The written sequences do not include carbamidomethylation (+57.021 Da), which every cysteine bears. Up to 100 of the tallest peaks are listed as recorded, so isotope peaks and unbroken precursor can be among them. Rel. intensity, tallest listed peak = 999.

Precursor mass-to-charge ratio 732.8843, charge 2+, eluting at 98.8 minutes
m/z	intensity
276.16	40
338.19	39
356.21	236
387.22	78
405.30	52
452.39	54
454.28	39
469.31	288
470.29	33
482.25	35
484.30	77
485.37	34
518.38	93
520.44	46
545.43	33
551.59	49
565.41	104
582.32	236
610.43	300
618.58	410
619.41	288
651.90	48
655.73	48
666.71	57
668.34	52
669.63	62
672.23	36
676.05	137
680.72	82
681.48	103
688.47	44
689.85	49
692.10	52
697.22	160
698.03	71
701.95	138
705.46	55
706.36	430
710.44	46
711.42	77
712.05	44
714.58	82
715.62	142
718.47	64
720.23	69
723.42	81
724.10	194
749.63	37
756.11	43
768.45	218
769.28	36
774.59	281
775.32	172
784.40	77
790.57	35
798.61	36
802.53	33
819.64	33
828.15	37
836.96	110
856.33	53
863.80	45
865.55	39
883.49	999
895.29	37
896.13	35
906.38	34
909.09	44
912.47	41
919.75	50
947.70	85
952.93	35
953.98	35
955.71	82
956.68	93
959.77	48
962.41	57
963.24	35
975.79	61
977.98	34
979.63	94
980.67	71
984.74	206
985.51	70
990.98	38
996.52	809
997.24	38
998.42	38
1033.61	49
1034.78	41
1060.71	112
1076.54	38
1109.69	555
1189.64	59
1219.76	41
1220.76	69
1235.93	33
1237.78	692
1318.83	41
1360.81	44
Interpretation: NIQLIDSYLEEK (99%)
PTMs: none; Formula: C65H105N15O23; Theoretical neutral mass: 1463.7508 Da; Precursor error: +2.2 ppm; Intensity explained: 55%; Bonds covered: 11 of 11; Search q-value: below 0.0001; From protein: Uncharacterized protein (NWMN_2285, A0A0H3KA90); Location: 36-47; Protein's organism: Staphylococcus aureus; Order not fixed by the main ion series: none
What each peak is: y2+ (276.16); b3-H2O+ (338.19); b3+ (356.21); y3-H2O+ (387.22); y3+ (405.30); b4-NH3+ (452.39); b4+ (469.31); b4+ isotope (470.29); y4+ (518.38); b5-NH3+ (565.41); b5+ (582.32); y10-H2O++ (610.43); y11++ (676.05); y5+ (681.48); b6+ (697.22); b6+ isotope (698.03); parent-H2O++ (724.10); y6+ (768.45); y6+ isotope (769.28); b7+ (784.40); y7-H2O+ (865.55); y7+ (883.49); b8+ (947.70); y8-NH3+ (979.63); y8-NH3+ isotope (980.67); y8+ (996.52); b9+ (1060.71); y9+ (1109.69); b10+ (1189.64); y10-H2O+ (1219.76); y10-NH3+ (1220.76); y10+ (1237.78); b11+ (1318.83)

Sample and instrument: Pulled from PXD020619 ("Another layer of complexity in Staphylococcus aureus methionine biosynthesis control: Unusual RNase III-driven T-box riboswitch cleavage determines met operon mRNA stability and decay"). Sample species: Staphylococcus aureus subsp. aureus str. Newman. Experimental condition: strain: Newman; material: cells; medium: chemically defined medium without methionine; treatment: methionine addition after methionine deprivation; dose: 10 mM methionine; time: 240 min after methionine addition; method: Orbitrap Elite, label-free. Cleavage enzyme: trypsin. The method of fragmentation was CID. Fragment m/z values are accurate only to about 0.5.